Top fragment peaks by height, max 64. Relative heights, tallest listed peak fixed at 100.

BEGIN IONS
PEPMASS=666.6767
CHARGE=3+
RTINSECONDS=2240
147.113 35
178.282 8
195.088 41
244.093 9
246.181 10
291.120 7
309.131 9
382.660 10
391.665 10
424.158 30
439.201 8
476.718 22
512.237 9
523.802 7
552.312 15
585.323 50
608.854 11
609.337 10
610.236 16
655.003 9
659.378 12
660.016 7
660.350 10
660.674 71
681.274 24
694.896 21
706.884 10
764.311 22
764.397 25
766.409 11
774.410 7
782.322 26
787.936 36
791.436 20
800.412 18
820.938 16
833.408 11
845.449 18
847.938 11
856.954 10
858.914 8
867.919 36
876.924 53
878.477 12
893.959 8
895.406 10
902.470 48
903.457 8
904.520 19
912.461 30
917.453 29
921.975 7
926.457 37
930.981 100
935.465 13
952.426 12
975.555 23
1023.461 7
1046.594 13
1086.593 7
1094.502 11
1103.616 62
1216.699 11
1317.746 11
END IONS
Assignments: y1 = 147.113; y2 = 246.181; y8 = 791.436; y9 = 904.520; y10 = 975.555; y11 = 1046.594; y11++ = 523.802; y12 = 1103.616; y12++ = 552.312; y13 = 1216.699; y13++ = 608.854; y14 = 1317.746; y14++ = 659.378; y15++ = 694.896; y16++ = 787.936; y17++ = 845.449; y18++ = 902.470; y19++ = 930.981; b2 = 195.088; b3 = 309.131; b4 = 424.158; b5 = 610.236; b6 = 681.274; b7 = 782.322; b7++ = 391.665; b8 = 895.406; b9 = 952.426; b9++ = 476.718; b10 = 1023.461; b10++ = 512.237; b11 = 1094.502; b17++ = 833.408; b18++ = 876.924; b19++ = 926.457; y8-NH3 = 774.410; y12-NH3 = 1086.593; y18-NH3++ = 893.959; y19-H2O++ = 921.975; b3-H2O = 291.120; b7-H2O = 764.311; b7-H2O++ = 382.660; b8-H2O++ = 439.201; b18-H2O++ = 867.919; b19-H2O++ = 917.453; prec-H2O+++ = 660.674
Best hit: HGNDWATIGAALGRSASSVK
Posterior probability: 0.99
Modified residues: none
Error: +0.2 ppm
Explained intensity: 79%
Cleavages seen: 15 of 19
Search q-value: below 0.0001
Measured neutral mass: 1997.008 Da
Order not fixed by the main ion series: G13-S17

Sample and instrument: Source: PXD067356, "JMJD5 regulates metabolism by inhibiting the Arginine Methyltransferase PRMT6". Species listed for the study: Homo sapiens and Mus musculus. Recorded for this sample: genotype: JMJD5 wild type. Proteolysis: trypsin. How were the spectra acquired? On Orbitrap Fusion Lumos, using HCD.